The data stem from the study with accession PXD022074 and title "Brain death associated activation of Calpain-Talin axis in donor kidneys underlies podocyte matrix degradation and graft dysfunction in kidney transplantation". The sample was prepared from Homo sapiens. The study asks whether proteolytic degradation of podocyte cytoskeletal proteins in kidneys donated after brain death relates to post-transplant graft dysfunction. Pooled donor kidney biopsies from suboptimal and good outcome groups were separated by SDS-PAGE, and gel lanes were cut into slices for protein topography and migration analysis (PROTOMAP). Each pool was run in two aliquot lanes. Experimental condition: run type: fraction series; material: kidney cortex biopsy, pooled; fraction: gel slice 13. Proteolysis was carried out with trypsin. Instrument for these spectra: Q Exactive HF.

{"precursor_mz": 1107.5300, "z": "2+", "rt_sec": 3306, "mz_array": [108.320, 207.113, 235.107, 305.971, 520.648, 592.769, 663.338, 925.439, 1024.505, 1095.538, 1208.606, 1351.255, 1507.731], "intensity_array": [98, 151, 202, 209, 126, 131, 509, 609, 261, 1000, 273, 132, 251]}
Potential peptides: {"AYLTEENGQIAVFDATNTTR": 0.90}
Modifications: none | Elemental formula: C95H148N26O35 | Theoretical neutral mass: 2213.0600 Da | Explained intensity: 82% | Bonds covered: 7 of 19 | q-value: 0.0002 | Source protein: 6-phosphofructo-2-kinase/fructose-2,6-bisphosphatase 2 (PFKFB2, O60825) | Organism: Homo sapiens | Neutral mass: 2213.045 Da
Assigned peaks: y(10)+ (1095.538), y(8)+ (925.439), y(6)+ (663.338), y(11)+ (1208.606), y(9)+ (1024.505), y(14)+ (1507.731), b(2)+ (235.107), a(2)+ (207.113)